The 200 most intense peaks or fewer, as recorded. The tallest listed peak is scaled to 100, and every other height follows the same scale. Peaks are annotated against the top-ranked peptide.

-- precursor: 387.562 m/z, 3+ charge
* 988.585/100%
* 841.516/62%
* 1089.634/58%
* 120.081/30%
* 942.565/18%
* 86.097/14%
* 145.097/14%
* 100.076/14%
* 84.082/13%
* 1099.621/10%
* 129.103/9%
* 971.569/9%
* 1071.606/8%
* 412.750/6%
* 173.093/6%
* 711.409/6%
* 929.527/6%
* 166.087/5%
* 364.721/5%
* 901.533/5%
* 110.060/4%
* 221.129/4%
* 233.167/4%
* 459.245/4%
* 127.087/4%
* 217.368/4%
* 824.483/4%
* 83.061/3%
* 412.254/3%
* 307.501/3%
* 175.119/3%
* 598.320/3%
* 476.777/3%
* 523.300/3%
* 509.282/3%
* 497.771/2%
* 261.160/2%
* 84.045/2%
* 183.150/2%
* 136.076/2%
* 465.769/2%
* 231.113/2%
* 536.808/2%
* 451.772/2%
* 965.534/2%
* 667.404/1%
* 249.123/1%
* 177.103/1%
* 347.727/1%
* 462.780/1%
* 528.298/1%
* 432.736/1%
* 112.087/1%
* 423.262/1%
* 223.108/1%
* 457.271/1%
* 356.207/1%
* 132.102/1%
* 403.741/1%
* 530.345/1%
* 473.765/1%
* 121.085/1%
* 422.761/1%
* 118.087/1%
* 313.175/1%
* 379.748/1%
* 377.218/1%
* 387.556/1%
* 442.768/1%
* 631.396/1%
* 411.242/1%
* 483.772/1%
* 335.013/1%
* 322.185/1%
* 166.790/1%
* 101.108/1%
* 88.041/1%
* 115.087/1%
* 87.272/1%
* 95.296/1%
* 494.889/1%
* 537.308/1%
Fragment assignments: 166.09 -> y1; 322.19 -> y2; 459.25 -> y3; 364.72 -> y5++; 841.52 -> y6; 988.59 -> y7; 1089.63 -> y8; 173.09 -> b2; 598.32 -> y4-NH3; 711.41 -> y5-NH3; 356.21 -> y5-NH3++; 824.48 -> y6-NH3; 412.75 -> y6-NH3++; 971.57 -> y7-NH3; 536.81 -> y8-NH3++; 411.24 -> b7-H2O++; 145.10 -> a2; 221.13 -> int(TF-CO); 231.11 -> int(TF-H2O); 233.17 -> int(FL-CO); 249.12 -> int(TF); 261.16 -> int(FL); 530.35 -> int(FLIR); 86.10 -> imm. L/I; 112.09 -> imm. R-NH3; 120.08 -> imm. F; 121.09 -> imm. F 13C; 537.31 -> y8-NH3++ 13C
Ranked matches:
  ATFLIRHRF 0.99
Modifications: none; Chemical formula: C55H85N17O11; Calculated mass: 1159.6614 Da; Bond coverage: 7 of 8; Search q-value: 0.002; Source protein: Protein phosphatase methylesterase 1 (PPME1, Q9Y570); Protein's organism: Homo sapiens; Order not shown by the fragments: I5-R6

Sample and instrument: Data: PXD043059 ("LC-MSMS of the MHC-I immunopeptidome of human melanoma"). Species: Homo sapiens. Conditions of this sample: extract: MHC class I immunoprecipitated peptides. These are peptides measured without any protease digest. The mass spectrometer was orbitrap.